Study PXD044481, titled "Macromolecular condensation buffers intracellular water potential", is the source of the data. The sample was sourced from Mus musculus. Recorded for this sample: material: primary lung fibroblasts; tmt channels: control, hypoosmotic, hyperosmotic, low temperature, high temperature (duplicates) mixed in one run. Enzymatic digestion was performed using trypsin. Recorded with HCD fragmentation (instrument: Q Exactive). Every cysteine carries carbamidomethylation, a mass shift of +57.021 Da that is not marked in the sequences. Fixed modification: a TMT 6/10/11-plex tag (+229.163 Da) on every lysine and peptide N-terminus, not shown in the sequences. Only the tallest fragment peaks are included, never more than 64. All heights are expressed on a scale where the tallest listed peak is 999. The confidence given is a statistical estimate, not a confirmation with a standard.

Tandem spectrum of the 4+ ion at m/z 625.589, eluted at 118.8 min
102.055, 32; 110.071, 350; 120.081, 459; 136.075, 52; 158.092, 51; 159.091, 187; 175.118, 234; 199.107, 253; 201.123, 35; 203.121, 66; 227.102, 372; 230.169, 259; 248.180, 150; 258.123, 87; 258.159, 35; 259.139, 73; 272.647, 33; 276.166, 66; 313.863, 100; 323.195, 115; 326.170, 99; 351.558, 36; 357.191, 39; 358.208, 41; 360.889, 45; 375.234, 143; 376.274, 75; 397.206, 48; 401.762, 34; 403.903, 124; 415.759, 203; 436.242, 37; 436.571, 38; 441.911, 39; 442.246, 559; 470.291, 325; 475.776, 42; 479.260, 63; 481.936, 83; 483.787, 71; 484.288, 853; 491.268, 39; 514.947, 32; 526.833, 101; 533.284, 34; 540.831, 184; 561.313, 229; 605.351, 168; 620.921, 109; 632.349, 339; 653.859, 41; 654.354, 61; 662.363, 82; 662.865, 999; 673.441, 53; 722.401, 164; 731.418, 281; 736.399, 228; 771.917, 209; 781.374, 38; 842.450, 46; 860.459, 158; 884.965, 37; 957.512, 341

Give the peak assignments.
175.12 = y1+ +R, 276.17 = y2+ +T, 375.23 = y3+ +V, 561.31 = y4+ +W, 632.35 = y5+ +A, 731.42 = y6+ +V, 860.46 = y7+ +E, 957.51 = y8+ +P, 479.26 = y8++, 415.76 = b3++ +EKN, 484.29 = b4++ +H, 323.20 = b4+++, 540.83 = b5++ +I, 360.89 = b5+++, 605.35 = b6++ +E, 403.90 = b6+++, 662.87 = b7++ +D, 442.25 = b7+++, 736.40 = b8++ +F, 491.27 = b8+++, 771.92 = b9++ +A, 514.95 = b9+++, 884.97 = b11++ +PE, 158.09 = y1-NH3+, 258.16 = y2-H2O+, 259.14 = y2-NH3+, 358.21 = y3-NH3+, 272.65 = y4-NH3++, 842.45 = y7-H2O+, 475.78 = b4-NH3++, 653.86 = b7-H2O++, 654.35 = b7-NH3++, 199.11 = PE-CO internal, 201.12 = VT internal, 227.10 = PE internal, 258.12 = AW internal, 326.17 = PEV internal, 357.19 = VAW internal, 397.21 = APEV internal, 102.06 = immonium E, 110.07 = immonium H, 120.08 = immonium F, 159.09 = immonium W, 230.17 = intact tag

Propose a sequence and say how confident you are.
EKNHIEDFAPEVAWVTR [0.99]

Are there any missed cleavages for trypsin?
The missed-cleavage count is 1, with no cut after K2.

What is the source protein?
Bifunctional glutamate/proline--tRNA ligase (Eprs1, Q8CGC7), residues 1090 to 1106.

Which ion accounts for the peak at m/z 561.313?
The peak at m/z 561.313 is y4+: the last 4 residues (WVTR), charge 1+.

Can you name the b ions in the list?
b3, b4, b5, b6, b7, b8, b9 and b11.